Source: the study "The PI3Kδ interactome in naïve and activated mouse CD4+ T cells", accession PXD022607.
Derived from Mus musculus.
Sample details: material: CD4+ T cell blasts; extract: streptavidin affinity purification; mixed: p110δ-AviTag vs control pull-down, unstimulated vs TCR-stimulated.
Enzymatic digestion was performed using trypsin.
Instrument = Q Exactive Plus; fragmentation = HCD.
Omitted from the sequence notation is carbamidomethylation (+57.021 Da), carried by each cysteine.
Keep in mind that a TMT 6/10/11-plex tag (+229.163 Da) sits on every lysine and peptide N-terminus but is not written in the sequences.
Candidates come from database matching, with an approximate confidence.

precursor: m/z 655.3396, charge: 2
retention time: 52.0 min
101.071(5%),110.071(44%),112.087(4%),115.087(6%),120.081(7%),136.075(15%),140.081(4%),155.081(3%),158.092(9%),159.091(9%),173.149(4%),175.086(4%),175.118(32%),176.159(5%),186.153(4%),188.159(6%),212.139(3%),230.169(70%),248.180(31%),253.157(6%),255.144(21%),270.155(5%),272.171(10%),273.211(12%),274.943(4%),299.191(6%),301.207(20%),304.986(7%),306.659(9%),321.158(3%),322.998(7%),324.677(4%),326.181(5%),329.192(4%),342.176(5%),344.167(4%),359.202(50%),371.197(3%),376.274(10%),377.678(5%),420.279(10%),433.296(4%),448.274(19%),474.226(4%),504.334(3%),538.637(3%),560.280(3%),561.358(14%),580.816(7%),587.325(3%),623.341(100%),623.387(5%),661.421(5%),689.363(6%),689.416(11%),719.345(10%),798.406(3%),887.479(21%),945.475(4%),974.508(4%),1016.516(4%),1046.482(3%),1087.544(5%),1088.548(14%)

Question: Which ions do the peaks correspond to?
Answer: 175.118 y1 | 272.171 y2 | 359.202 y3 | 474.226 y4 | 301.207 b1 | 448.274 b2 | 561.358 b3 | 689.416 b4 | 158.092 y1-NH3 | 255.144 y2-NH3 | 342.176 y3-NH3 | 798.406 y7-CH4SO | 945.475 y8-CH4SO | 887.479 b6-CH4SO | 974.508 b7-CH4SO | 273.211 a1 | 420.279 a2 | 661.421 a4 | 623.341 p-CH4SO 2+ | 101.071 imm(Q) | 112.087 imm(R-NH3) | 120.081 imm(F) | 230.169 cleaved tag

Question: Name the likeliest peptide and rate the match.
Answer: AFLQM(ox)DSPR (near certain, 99%)

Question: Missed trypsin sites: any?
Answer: Zero missed sites.